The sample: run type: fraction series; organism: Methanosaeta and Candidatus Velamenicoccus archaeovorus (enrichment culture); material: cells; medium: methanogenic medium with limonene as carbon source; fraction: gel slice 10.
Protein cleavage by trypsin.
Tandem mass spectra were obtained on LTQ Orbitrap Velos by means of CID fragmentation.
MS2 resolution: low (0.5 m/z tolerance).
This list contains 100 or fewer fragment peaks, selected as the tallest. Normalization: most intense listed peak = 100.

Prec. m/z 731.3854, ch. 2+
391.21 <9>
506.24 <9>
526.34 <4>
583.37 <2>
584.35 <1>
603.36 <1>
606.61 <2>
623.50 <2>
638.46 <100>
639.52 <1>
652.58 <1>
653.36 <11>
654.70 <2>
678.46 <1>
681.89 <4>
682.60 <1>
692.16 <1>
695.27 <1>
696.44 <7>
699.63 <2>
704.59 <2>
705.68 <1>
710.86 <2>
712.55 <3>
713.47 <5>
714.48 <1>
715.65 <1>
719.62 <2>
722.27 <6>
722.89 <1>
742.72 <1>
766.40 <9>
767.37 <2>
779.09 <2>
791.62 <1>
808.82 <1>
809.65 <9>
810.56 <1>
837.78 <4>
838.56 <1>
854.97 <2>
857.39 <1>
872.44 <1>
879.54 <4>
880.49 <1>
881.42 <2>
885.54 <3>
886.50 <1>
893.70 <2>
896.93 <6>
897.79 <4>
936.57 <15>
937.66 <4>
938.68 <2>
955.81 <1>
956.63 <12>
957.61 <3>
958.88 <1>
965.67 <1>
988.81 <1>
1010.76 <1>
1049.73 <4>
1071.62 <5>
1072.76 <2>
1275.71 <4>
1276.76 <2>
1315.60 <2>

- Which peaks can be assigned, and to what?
  391.21 (y(3)), 506.24 (y(4)), 526.34 (b(5)), 638.46 (y(11)++), 653.36 (y(5)), 681.89 (y(12)++), 696.44 (b(7)), 766.40 (y(6)), 767.37 (y(6) 13C), 809.65 (b(8)), 810.56 (b(8) 13C), 879.54 (y(7)), 880.49 (y(7) 13C), 936.57 (y(8)), 937.66 (y(8) 13C), 956.63 (b(9)), 957.61 (b(9) 13C), 1049.73 (y(9)), 1071.62 (b(10)), 1072.76 (b(10) 13C), 1275.71 (y(11)), 1276.76 (y(11) 13C)

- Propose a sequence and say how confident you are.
  VSPELGLIFDPM[Oxidation]K (almost certain, 99%)